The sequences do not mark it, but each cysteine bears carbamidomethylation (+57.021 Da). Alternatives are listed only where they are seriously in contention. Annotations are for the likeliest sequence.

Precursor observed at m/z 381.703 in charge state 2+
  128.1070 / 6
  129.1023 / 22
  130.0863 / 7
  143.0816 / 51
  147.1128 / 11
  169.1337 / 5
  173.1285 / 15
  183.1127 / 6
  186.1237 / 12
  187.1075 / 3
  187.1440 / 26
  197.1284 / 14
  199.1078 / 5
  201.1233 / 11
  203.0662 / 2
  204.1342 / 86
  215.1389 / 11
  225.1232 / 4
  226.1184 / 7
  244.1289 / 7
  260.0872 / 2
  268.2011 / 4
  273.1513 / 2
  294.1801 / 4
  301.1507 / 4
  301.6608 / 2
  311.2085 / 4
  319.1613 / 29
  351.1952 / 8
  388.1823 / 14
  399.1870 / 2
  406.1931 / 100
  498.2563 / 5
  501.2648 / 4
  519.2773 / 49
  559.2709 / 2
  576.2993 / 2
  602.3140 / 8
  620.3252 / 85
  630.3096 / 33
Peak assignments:
y1 +K	147.1128
y2 +G	204.1342
y3 +D	319.1613
y4 +S	406.1931
y5 +I	519.2773
y6 +T	620.3252
b1 +(+43.01)-V	143.0816
b2 +T	244.1289
b5 +ISD	559.2709
y1-H2O	129.1023
y1-NH3	130.0863
y2-H2O	186.1237
y2-NH3	187.1075
y3-H2O	301.1507
y4-H2O	388.1823
y5-H2O	501.2648
y6-H2O	602.3140
y6-H2O^2	301.6608
b2-H2O	226.1184
IS-CO internal	173.1285
IS-H2O internal	183.1127
TI-CO internal	187.1440
TI-H2O internal	197.1284
IS internal	201.1233
SD internal	203.0662
TI internal	215.1389
SDG internal	260.0872
Peptide candidates:
1) (+43.01)-VTISDGK (90%)
Modified residues: carbamylation on the N-terminus
Formula: C31H55N9O13
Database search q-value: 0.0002
Precursor neutral mass: 761.391 Da

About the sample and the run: Protease: trypsin. Tandem mass spectra were obtained on Orbitrap Exploris 480 by means of HCD fragmentation.